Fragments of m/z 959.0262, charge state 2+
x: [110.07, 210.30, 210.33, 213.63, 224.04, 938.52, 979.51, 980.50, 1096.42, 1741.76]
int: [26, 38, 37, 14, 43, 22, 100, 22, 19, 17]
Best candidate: VIYLKSFSKMMFPGLR
Assignment confidence: weak
What each peak is:
b8 938.52
y8 979.51

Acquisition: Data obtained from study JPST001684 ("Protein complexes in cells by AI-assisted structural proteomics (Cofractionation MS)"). The material is from Bacillus subtilis subsp. subtilis str. 168. Conditions of this sample: strain: 168. Digested with trypsin. Instrument = Q Exactive.